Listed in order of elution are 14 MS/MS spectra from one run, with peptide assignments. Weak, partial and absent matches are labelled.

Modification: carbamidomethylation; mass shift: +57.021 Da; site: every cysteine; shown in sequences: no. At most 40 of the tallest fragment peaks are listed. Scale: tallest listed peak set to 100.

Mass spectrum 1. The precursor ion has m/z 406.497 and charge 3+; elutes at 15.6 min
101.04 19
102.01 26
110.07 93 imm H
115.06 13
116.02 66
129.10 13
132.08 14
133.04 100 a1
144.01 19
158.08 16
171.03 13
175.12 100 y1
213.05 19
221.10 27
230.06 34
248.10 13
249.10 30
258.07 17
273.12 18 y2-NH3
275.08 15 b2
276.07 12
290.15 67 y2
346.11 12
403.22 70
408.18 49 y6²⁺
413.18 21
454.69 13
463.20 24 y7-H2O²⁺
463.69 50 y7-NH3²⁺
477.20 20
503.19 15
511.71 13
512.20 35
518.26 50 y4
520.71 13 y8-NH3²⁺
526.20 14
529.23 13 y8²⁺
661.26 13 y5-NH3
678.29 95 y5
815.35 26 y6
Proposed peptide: CNQHCDIDR
Probability: 99%
Elemental formula: C45H72N18O18S2 | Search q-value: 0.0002 | Protein match: Mucin-5B (MUC5B, Q9HC84) | Protein's organism: Homo sapiens

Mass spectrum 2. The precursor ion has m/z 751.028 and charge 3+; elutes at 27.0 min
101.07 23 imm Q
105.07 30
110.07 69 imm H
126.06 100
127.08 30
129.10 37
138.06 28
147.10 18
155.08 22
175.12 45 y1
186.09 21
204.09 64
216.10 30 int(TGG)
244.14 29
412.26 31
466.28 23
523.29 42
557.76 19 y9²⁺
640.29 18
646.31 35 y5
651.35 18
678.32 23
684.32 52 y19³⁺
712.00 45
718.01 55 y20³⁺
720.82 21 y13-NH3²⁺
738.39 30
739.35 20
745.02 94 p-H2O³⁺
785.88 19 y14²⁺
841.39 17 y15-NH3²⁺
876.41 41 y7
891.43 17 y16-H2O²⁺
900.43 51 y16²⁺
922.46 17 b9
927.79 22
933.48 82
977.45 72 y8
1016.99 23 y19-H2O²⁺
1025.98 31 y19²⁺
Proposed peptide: VTGGHTQIQAGSHTETVEQDR
Probability: 90%
Elemental formula: C91H147N31O36 | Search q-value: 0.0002 | Protein match: Cornulin (CRNN, Q9UBG3) | Protein's organism: Homo sapiens

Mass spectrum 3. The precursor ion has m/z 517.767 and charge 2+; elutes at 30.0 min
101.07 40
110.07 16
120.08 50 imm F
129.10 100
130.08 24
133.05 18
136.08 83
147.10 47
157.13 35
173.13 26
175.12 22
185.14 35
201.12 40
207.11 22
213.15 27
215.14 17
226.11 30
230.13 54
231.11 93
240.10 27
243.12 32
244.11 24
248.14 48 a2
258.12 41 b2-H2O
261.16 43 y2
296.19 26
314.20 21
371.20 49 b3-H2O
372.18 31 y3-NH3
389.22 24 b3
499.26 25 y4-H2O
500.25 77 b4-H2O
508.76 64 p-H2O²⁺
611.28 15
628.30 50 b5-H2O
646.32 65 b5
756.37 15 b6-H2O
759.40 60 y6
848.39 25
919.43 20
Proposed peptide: QFLEQQNK
Probability: 95%
Elemental formula: C45H71N13O15 | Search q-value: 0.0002 | Protein match: Keratin, type II cytoskeletal 4 (KRT4, P19013) | Protein's organism: Homo sapiens

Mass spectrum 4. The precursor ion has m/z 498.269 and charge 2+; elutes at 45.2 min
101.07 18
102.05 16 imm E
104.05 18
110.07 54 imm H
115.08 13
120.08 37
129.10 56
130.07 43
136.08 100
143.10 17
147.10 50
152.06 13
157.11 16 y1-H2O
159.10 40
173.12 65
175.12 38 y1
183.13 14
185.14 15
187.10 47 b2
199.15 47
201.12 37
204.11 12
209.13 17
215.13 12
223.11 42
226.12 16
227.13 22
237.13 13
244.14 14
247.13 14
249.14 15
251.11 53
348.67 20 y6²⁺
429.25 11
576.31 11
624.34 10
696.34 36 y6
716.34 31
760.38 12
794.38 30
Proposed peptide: SVLPESAHR
Probability: 35%
Could also be: other (65%)

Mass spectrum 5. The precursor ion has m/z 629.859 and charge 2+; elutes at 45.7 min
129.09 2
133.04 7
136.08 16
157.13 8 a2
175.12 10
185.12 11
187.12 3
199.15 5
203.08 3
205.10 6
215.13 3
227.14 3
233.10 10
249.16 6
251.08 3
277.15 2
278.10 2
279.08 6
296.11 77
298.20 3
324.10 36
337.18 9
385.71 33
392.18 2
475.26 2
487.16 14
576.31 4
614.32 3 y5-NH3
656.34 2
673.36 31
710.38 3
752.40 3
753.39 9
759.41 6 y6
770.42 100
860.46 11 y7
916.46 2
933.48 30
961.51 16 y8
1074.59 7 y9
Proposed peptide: ALLTTQTQVQR
Probability: 90%
Elemental formula: C53H95N17O18 | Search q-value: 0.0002 | Protein match: Cysteine-rich secretory protein 3 (CRISP3, P54108) | Protein's organism: Homo sapiens

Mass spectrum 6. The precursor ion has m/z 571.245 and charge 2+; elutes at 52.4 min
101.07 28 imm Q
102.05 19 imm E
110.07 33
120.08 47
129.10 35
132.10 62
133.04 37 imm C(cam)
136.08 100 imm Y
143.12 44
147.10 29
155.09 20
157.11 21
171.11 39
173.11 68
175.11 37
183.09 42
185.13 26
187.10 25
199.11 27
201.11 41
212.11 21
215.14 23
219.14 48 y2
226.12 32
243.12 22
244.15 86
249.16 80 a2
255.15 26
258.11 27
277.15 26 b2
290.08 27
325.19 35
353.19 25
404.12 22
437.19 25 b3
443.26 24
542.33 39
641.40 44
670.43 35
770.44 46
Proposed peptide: YICENQDSI
Probability: 40%
Could also be: other (60%)

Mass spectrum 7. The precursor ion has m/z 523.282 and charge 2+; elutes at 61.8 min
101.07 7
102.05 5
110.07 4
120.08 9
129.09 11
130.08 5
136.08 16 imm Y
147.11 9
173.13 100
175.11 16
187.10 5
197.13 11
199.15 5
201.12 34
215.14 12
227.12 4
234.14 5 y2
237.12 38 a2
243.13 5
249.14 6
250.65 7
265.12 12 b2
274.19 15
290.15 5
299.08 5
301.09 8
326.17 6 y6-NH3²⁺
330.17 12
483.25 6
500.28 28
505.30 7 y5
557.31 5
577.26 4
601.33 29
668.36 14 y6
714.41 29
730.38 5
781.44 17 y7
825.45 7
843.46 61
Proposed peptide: TYIYTGLSK
Probability: 80%
Could also be: other (20%)

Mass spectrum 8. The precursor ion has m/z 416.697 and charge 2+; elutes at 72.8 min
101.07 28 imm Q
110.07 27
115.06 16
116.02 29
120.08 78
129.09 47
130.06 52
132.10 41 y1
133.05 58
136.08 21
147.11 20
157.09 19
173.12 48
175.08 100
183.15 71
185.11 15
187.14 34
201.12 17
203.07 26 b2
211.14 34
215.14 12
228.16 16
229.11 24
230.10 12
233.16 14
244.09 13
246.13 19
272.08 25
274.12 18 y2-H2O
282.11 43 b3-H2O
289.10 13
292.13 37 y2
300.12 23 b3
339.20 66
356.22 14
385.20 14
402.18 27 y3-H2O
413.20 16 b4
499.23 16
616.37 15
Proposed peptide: DSPIQCI
Probability: 98%
Elemental formula: C34H57N9O13S | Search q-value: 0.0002 | Protein match: Lactotransferrin (LTF, P02788) | Protein's organism: Homo sapiens

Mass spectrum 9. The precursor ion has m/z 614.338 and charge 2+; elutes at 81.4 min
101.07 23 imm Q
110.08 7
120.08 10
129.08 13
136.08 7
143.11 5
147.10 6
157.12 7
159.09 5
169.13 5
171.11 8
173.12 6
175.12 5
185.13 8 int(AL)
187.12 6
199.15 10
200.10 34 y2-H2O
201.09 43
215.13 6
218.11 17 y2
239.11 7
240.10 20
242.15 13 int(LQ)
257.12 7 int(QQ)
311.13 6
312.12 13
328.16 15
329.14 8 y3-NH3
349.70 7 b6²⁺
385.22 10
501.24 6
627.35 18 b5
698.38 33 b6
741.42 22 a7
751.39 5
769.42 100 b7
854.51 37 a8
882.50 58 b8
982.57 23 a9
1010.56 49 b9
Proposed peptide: RVELEAALQQA
Probability: 99%
Elemental formula: C52H90N16O18 | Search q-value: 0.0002 | Protein match: Keratin, type II cytoskeletal 4 (KRT4, P19013) | Protein's organism: Homo sapiens

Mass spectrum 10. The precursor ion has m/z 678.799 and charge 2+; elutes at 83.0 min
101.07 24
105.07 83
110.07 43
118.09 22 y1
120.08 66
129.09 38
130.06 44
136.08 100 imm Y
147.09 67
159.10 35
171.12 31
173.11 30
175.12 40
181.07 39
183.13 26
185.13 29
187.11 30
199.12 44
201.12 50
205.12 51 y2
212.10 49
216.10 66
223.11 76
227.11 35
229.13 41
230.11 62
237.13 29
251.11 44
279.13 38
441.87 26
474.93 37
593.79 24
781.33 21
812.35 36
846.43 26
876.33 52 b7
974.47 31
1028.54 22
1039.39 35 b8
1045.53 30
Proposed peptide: RM(+15.99)PCAEDYLSV
Probability: 65%
Could also be: other (35%)

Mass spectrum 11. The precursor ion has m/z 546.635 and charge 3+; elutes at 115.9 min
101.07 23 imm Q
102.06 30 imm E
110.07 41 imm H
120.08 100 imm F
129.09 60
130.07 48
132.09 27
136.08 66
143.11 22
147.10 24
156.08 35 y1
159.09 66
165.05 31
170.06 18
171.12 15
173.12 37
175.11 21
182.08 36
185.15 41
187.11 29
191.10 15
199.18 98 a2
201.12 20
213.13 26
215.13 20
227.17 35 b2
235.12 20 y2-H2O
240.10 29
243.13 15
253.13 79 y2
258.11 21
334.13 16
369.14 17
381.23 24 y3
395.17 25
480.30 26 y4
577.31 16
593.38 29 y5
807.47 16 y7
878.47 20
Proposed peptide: LLEQEFADVIVKPH
Probability: 99%
Elemental formula: C76H120N18O22 | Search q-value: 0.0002 | Protein match: Cornulin (CRNN, Q9UBG3) | Protein's organism: Homo sapiens

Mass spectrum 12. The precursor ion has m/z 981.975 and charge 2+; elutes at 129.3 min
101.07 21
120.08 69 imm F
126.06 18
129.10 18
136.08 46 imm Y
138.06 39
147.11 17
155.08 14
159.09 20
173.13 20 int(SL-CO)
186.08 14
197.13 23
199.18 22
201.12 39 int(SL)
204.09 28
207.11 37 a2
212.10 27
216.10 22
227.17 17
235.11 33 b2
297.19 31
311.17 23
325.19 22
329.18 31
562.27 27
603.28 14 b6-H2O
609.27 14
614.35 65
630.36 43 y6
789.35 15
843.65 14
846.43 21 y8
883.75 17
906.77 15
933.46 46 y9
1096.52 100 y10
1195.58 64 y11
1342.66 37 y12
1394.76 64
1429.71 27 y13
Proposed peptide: SFLDASFVYSSEPSLASR
Probability: 90%
Elemental formula: C88H131N21O30 | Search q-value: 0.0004 | Protein match: Lactoperoxidase (LPO, P22079) | Protein's organism: Homo sapiens

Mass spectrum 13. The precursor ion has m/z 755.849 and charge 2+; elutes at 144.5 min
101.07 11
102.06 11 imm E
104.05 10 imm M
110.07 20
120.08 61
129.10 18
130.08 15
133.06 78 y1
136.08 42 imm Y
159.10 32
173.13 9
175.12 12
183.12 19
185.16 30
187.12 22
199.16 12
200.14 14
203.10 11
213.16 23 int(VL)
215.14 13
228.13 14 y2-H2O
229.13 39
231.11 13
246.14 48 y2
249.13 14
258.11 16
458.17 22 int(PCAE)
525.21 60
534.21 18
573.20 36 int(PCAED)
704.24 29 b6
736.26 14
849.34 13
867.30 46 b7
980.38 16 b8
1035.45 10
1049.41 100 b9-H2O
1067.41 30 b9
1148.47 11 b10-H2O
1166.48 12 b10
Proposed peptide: MPCAEDYLSVVLN
Probability: 99%
Elemental formula: C65H103N15O22S2 | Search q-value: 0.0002 | Protein match: Albumin (ALB, P02768) | Protein's organism: Homo sapiens

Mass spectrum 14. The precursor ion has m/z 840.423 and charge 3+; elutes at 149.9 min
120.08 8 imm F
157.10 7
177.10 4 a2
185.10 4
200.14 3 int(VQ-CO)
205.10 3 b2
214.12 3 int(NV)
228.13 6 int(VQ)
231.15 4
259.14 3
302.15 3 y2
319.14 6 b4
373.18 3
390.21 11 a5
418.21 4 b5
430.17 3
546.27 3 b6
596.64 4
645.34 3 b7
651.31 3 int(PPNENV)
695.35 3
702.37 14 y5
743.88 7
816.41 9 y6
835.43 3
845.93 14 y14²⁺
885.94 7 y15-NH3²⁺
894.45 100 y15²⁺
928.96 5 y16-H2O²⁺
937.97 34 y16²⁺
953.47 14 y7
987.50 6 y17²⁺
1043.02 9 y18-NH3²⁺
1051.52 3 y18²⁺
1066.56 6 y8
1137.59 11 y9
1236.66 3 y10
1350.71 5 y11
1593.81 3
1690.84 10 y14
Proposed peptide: GFGGVQVSPPNENVAIHNPFRPW
Probability: 99%
Elemental formula: C116H167N33O31 | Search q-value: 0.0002

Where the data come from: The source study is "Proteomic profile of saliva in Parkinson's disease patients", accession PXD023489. The sample was obtained from Homo sapiens. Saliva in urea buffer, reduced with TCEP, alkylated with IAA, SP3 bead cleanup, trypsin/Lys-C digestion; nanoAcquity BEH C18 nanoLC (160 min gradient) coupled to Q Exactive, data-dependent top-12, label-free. Conditions of this sample: material: saliva. The proteins were cleaved with trypsin. Measurements were performed with Q Exactive as the instrument.